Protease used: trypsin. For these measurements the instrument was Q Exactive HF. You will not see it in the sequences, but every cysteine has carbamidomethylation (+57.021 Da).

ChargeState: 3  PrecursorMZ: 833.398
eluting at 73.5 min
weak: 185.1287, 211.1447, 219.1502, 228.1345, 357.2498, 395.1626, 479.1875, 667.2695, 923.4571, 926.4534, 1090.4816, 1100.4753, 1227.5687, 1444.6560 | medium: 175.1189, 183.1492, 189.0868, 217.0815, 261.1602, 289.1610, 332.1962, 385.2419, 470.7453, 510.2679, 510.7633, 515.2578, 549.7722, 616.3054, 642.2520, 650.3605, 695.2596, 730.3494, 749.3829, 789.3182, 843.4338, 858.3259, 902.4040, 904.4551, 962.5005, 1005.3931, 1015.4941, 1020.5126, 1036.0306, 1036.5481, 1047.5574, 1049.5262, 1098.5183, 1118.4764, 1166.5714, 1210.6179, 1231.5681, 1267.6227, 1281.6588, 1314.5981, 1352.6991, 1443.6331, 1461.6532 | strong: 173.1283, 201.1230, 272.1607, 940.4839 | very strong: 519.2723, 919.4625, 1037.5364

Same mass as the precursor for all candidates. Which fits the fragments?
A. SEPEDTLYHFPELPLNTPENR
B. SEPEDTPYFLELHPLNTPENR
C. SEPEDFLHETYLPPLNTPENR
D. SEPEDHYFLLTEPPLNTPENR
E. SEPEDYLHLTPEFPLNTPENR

The answer is D.

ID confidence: high, 99%
Annotation:
175.12,y1+
183.15,internal-PL-CO
189.09,a2+
211.14,internal-PL
217.08,b2+
228.13,internal-LN
261.16,internal-FL
289.16,y2+
470.75,y8++
479.19,internal-PEDH
510.27,y9-H2O++
510.76,y9-NH3++
515.26,y4+
519.27,y9++
616.31,y5+
642.25,internal-PEDHY
667.27,a6+
695.26,b6+
730.35,y6+
789.32,internal-PEDHYF
843.43,y7+
858.33,b7+
923.46,y8-NH3+
940.48,y8+
1005.39,b8+
1020.51,y9-NH3+
1037.54,y9+
1090.48,a9+
1100.48,b9-H2O+
1118.48,b9+
1166.57,y10+
1231.57,b10+
1267.62,y11+
1314.60,b11-H2O+
1443.63,b12-H2O+
1461.65,b12+